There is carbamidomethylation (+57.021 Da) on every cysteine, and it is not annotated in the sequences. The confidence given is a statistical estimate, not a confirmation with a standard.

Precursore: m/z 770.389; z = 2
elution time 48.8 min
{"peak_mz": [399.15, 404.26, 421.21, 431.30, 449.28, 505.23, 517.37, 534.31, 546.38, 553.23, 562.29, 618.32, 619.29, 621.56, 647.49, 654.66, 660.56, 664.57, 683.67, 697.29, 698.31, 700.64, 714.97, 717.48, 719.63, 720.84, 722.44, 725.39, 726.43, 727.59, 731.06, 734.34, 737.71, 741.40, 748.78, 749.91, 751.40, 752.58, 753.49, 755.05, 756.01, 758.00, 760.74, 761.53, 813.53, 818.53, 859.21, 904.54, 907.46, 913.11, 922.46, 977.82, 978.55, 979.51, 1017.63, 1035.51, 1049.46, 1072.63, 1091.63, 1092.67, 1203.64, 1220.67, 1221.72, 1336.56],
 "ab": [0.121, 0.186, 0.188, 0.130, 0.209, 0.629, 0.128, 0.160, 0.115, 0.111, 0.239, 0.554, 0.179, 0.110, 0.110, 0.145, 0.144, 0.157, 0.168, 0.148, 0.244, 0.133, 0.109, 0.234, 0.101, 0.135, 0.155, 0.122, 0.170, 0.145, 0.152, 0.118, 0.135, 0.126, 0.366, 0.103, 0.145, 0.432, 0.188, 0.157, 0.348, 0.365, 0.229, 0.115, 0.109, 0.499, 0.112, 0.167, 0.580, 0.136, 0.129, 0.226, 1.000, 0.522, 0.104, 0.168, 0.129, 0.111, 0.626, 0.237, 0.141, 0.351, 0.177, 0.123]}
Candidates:
- YGVELCTVLTAEGK (firm, 99%)
Modifications: only the fixed ones; Chemical formula: C67H110N16O23S; Theoretical neutral mass: 1538.7650 Da; Intensity explained: 52%; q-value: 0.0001; Protein match: Uncharacterized protein (Tb07.13M20.300, Q57YB5); Position in protein: 978-991; Measured neutral mass: 1538.763 Da; Order taken from the database: Y1-G2, A11-E12, G13-K14
Labelled peaks: 404.26 y4 | 421.21 a4 | 431.30 b4-H2O | 449.28 b4 | 505.23 y5 | 534.31 a5 | 546.38 y10++ | 562.29 b5 | 618.32 y6 | 619.29 y6 isotope | 660.56 y12++ | 717.48 y7 | 722.44 b6 | 818.53 y8 | 904.54 b8-H2O | 922.46 b8 | 978.55 y9 | 979.51 y9 isotope | 1017.63 b9-H2O | 1035.51 b9 | 1091.63 y10 | 1092.67 y10 isotope | 1203.64 y11-NH3 | 1220.67 y11 | 1221.72 y11 isotope | 1336.56 b12

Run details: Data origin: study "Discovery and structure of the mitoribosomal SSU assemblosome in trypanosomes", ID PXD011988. Biological source: Trypanosoma brucei brucei TREU927. The sample: strain: TREU927; material: affinity-purified mitoribosomal small subunit assembly intermediate. Proteins were digested with trypsin. The experiment used LTQ Orbitrap Elite as its mass spectrometer. Expect fragment mass errors of up to 0.5 m/z.